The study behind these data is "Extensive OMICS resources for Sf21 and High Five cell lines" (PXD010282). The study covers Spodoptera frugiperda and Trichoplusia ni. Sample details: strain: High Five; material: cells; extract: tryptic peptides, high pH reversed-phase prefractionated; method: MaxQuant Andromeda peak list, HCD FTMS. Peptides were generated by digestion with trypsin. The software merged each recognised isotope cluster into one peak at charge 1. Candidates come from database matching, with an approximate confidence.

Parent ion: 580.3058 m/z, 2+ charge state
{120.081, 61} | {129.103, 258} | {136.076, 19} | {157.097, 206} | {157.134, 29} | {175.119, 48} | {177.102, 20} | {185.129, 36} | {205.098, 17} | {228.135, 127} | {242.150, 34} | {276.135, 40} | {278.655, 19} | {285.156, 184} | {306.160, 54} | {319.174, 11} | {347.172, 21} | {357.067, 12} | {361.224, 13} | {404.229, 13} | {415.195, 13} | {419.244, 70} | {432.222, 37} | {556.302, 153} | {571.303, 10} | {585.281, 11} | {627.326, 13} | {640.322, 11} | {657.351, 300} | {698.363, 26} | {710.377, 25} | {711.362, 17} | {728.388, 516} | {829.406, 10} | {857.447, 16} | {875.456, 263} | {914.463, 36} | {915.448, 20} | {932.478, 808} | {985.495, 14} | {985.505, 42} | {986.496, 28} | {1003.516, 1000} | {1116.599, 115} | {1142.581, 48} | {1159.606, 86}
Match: [Carbamyl]-IAGFATHLMR [0.80]
Neutral mass: 1158.597 Da
Assignments: 1003.516 [y9]; 932.478 [y8]; 728.388 [y6]; 657.351 [y5]; 875.456 [y7]; 129.103 [a1]; 157.097 [b1]; 285.156 [b3]; 556.302 [y4]; 228.135 [b2]; 1159.606 [precursor]; 419.244 [y3]; 120.081 [immonium F]; 306.160 [y2]; 175.119 [y1]; 985.505 [y9-H2O]; 276.135 [AGF internal]; 432.222 [b4]; 914.463 [y8-H2O]; 986.496 [y9-NH3]; 710.377 [y6-H2O]; 347.172 [AGFA internal]; 177.102 [GF-CO internal]; 915.448 [y8-NH3]; 205.098 [GF internal]; 711.362 [y6-NH3]; 857.447 [y7-H2O]; 985.495 [b9]; 404.229 [a4]; 640.322 [y5-NH3]; 571.303 [precursor-H2O++]